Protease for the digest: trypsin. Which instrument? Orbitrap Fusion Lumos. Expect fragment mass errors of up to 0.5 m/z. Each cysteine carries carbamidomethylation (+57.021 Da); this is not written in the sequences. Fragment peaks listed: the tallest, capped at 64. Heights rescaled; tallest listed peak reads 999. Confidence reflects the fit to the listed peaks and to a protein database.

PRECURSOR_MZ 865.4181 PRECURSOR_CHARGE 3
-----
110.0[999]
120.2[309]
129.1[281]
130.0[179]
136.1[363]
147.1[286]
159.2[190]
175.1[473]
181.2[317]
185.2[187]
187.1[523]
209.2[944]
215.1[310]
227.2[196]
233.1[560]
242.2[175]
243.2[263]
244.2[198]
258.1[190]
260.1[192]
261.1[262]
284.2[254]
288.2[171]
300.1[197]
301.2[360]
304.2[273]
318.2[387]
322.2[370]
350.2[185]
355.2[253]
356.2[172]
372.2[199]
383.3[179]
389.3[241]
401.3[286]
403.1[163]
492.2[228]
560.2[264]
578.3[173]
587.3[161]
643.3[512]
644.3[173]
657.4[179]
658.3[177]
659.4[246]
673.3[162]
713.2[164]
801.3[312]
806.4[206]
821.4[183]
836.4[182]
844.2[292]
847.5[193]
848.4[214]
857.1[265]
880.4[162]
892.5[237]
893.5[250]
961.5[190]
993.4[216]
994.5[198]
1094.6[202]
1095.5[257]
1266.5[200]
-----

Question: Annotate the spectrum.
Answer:
ion	m/z
imm(H)	110.0
imm(F)	120.2
y1-H2O	129.1
y1	147.1
a2	181.2
b2	209.2
y2-H2O	258.1
b3-H2O	304.2
b3	322.2
y3-NH3	372.2
y3	389.3
b5	492.2
y5	673.3
y14²⁺	880.4
b17²⁺	961.5
b19-H2O²⁺	1094.6

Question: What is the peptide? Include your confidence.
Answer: HAIVAITEHM(ox)CDVDELAHFIEK
Estimated confidence: firm, 99%

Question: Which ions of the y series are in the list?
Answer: y1, y3, y5 and y14.